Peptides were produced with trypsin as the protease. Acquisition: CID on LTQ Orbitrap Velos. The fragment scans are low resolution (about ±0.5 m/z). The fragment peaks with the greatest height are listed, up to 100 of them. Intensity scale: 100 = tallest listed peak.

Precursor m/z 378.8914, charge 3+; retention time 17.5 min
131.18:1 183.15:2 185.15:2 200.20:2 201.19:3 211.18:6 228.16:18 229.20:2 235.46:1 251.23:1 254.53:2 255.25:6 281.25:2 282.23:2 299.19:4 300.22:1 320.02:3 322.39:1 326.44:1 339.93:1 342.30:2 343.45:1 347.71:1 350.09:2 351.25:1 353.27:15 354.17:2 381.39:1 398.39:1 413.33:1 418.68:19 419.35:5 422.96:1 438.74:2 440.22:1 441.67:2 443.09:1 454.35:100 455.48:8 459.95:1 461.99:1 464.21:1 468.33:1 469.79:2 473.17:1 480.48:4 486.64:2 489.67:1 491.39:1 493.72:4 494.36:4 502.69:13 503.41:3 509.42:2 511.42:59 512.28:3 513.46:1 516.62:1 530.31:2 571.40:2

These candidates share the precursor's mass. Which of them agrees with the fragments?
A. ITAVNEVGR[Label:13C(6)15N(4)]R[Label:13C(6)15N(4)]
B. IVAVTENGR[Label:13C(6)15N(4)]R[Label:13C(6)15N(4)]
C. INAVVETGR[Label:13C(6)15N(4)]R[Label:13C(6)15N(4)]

Candidate C: INAVVETGR[Label:13C(6)15N(4)]R[Label:13C(6)15N(4)].

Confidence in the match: 99%
Ion assignments:
m/z 255.25: y4^2+
m/z 320.02: y5^2+ +E
m/z 418.68: y7^2+ +VV
m/z 454.35: y8^2+ +A
m/z 511.42: y9^2+ +N
m/z 228.16: b2 +IN
m/z 299.19: b3 +A
m/z 211.18: b2-17
m/z 502.69: y9-18^2+ or y9-17^2+